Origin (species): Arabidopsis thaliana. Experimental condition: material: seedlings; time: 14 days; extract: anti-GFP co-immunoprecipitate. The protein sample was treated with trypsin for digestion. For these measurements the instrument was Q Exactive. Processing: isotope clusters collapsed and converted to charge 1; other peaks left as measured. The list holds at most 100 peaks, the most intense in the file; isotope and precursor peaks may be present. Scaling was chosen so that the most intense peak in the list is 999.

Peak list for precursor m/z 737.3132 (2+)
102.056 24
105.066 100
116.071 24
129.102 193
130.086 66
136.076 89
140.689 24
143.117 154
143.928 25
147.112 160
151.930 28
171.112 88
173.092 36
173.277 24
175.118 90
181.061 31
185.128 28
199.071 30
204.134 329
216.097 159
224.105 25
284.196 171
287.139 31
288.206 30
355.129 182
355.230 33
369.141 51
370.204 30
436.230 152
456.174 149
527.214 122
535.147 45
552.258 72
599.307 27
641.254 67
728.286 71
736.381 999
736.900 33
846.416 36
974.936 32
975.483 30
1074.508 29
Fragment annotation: 147.112 is y1 +K, 204.134 is y2 +G, 355.129 is y3 +C[+47.9847], 456.174 is y4 +T, 527.214 is y5 +A, 641.254 is y6 +N, 728.286 is y7 +S, 171.112 is b2 +GI, 284.196 is b3 +L, 355.230 is b4 +A, 129.102 is y1-18, 130.086 is y1-17, 143.117 is a2, 173.092 is internal-AT, 185.128 is internal-LA, 102.056 is imm. E
Best match: GILAM[+15.9949]DESNATC[+47.9847]GK [90%]
Modifications: oxidation on M5 and trioxidation on C12
Molecular formula: C56H96N16O26S2
Precursor error: -0.3 ppm
Explained intensity: 45%
Cleavages seen: 10 of 13
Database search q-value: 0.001
Precursor neutral mass: 1472.612 Da